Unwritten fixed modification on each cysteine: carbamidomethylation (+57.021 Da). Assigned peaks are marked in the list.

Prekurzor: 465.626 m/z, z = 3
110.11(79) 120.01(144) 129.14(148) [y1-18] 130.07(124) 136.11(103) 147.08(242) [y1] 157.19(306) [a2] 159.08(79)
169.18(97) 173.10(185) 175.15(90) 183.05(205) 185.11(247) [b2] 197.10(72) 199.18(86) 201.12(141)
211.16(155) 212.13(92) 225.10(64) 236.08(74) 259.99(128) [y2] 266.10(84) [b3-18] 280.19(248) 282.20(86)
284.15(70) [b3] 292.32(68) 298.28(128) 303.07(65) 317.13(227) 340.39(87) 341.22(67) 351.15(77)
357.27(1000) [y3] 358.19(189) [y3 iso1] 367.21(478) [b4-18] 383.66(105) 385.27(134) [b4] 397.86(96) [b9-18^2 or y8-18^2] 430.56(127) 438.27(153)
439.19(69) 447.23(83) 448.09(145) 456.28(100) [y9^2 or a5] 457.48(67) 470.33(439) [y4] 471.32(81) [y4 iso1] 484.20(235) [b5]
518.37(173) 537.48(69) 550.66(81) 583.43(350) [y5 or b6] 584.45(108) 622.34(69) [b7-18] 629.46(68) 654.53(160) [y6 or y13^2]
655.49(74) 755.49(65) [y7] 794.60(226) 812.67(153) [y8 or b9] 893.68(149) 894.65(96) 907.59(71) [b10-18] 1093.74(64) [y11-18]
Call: SPVTVVGTAILPLK
Confidence: near certain
Modified residues: none; Chemical formula: C65H115N15O18; Theoretical neutral mass: 1393.8545 Da; Matched intensity: 51%; Protein match: Filamin/ABP280 repeat-containing protein (TGME49_271780, S8F1N8); Position in protein: 1015-1028; Species: Toxoplasma gondii; Precursor neutral mass: 1393.856 Da; Residues whose order the peaks leave open: S1-P2, V6-G7, T8-I10

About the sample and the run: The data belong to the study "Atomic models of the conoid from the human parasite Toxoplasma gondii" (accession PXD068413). The sample was obtained from Toxoplasma gondii. Digest: trypsin. Instrument for these spectra: Orbitrap Eclipse. The fragment scans are low resolution (about ±0.5 m/z).